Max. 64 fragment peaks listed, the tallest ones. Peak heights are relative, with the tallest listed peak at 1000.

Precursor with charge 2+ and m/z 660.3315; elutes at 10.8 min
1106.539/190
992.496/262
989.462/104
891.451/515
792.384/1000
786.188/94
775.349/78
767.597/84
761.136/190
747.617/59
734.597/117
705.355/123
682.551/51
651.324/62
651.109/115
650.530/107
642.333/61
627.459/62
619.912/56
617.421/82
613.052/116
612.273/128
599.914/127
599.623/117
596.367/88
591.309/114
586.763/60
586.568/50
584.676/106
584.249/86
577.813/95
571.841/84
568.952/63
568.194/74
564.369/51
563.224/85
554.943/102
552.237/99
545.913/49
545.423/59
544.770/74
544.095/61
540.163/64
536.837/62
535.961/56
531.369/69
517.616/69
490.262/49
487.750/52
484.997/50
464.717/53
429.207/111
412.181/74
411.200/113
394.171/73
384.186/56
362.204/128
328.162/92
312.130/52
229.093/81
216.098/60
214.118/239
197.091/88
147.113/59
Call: VNNTVSNTQSQK 99%
PTMs: none
Formula: C52H90N18O22
Calculated monoisotopic mass: 1318.6477 Da
Precursor error: +0.6 ppm
Share of listed intensity explained: 51%
Bonds covered: 9 of 11
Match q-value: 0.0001
Protein: AIG1-type G domain-containing protein (KIW84_014572, A0A9D5GZA4)
Taxon: Pisum sativum
Neutral mass: 1318.648 Da
Peak identities:
147.113  y1
197.091  b2-17
214.118  b2
216.098  int(NT)
229.093  int(NN)
328.162  b3
362.204  y3
411.200  b4-18
412.181  b4-17
429.207  b4
487.750  y9-18^2
490.262  y4
544.770  y10-18^2
591.309  y5
651.324  p-18^2
705.355  y6
775.349  y7-17
792.384  y7
891.451  y8
992.496  y9
1106.539  y10

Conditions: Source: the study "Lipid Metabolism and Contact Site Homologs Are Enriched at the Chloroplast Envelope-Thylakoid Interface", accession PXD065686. The sample under study is from Lathyrus oleraceus. The sample: material: chloroplast membrane fraction; extract: sucrose gradient membrane fraction, in-gel tryptic digest. The digestion used trypsin. Measurements were performed with Orbitrap Eclipse as the instrument.